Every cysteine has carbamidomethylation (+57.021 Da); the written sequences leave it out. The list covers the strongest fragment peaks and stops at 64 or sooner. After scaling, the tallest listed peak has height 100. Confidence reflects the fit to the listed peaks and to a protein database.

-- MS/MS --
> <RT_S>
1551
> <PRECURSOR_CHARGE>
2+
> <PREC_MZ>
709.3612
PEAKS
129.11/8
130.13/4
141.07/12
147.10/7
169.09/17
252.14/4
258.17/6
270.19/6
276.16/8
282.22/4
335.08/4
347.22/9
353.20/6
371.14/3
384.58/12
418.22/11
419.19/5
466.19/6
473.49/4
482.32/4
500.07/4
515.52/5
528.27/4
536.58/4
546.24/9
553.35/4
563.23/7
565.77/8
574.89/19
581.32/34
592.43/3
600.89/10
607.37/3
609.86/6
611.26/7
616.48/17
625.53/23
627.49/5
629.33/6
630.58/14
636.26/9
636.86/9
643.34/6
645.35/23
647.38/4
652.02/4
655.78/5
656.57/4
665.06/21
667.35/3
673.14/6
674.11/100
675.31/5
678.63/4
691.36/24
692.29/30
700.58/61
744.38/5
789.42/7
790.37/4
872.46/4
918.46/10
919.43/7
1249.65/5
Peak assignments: 147.10 (y1 +K); 276.16 (y2 +E); 347.22 (y3 +A); 418.22 (y4 +A); 546.24 (y5 +K); 789.42 (y7 +DK); 918.46 (y8 +E); 574.89 (y10^2 +TE); 1249.65 (y11 +T); 625.53 (y11^2); 674.11 (y12^2 +P); 169.09 (b2 +AP); 270.19 (b3 +T); 371.14 (b4 +T); 629.33 (b6 +EE); 744.38 (b7 +D); 872.46 (b8 +K); 636.26 (b12^2); 129.11 (y1-H2O); 258.17 (y2-H2O); 528.27 (y5-H2O); 616.48 (y11-H2O^2); 665.06 (y12-H2O^2); 252.14 (b3-H2O); 353.20 (b4-H2O); 482.32 (b5-H2O); 611.26 (b6-H2O); 141.07 (a2); 700.58 (parent-H2O^2); 790.37 (y7+i); 919.43 (y8+i)
Candidates, best first:
1) APTTEEDKKAAEK, probability 99%
Mods: none
Monoisotopic mass: 1416.7096 Da
Error: -1.3 ppm
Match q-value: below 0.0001
Protein: Eukaryotic translation initiation factor 3 subunit C (Eif3c, Q8R1B4)
Residues: 258-270
Residues the ladder does not order: none

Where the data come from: The sample originates from Mus musculus. Sample details: material: foetal testis; time: embryonic day 16.5; genotype: wild type; treatment: benzonase; extract: anti-HA immunoprecipitation. Proteolytic enzyme: trypsin. The mass spectrometer used was Orbitrap Fusion Lumos, with HCD as the fragmentation method. Expect fragment mass errors of up to 0.5 m/z.